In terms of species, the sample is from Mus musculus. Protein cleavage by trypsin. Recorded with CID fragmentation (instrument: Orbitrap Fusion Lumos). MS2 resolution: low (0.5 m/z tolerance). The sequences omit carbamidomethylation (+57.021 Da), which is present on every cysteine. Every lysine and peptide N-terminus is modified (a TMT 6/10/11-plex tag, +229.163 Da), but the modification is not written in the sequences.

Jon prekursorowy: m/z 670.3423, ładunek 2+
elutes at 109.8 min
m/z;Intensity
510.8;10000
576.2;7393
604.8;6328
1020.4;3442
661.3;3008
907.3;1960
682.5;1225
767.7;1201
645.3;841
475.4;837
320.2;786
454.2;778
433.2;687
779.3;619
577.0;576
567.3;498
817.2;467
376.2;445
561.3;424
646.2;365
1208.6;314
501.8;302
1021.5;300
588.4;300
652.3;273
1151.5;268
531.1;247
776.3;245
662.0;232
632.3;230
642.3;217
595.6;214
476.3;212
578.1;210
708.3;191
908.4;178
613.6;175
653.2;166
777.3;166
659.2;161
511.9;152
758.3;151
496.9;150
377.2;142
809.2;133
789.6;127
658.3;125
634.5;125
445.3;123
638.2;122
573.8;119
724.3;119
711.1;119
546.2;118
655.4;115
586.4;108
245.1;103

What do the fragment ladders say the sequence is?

For the precursor at m/z 670.3423 in charge state 2+, the neutral mass is 1338.670 Da.

y ladder, read from the C-terminal end, beginning with water plus a proton (19.018):
y? 320.2: +301.2 = a gap that fits D + W (order open)
y? 433.2: +113.0 = L/I
y? 561.3: +128.1 = Q
Delta mass, final y ion to intact peptide (MH+): 778.4 = a gap, left open

b ions, from the N-terminus, starting at a proton (1.007):
b? 531.1: +530.1 = a gap that fits D + W, after taking off the terminal +229.16 (order open)
b? 632.3: +101.2 = T
b? 779.3: +147.0 = F
b? 907.3: +128.0 = Q
b? 1020.4: +113.1 = L/I
b? 1151.5: +131.1 = M
b? 1208.6: +57.1 = G
Last b ion to whole peptide (MH+, less water): 113.1 = L/I

From these steps alone: <gap 530.1>TFQLMGL. Leu and Ile weigh the same, so both are written L.

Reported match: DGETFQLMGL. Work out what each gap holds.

[TMT6plex]-DGE weighs 530.254, for the gap of 530.1.
Whole peptide: calculated 1338.669 Da, measured 1338.670.

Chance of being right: 0.99
Marked peaks: 320.2 -> y3 | 433.2 -> y4 | 531.1 -> b3 | 561.3 -> y5 | 632.3 -> b4 | 661.3 -> prec-H2O++ | 779.3 -> b5 | 907.3 -> b6 | 908.4 -> b6 M+1 | 1020.4 -> b7 | 1021.5 -> b7 M+1 | 1151.5 -> b8 | 1208.6 -> b9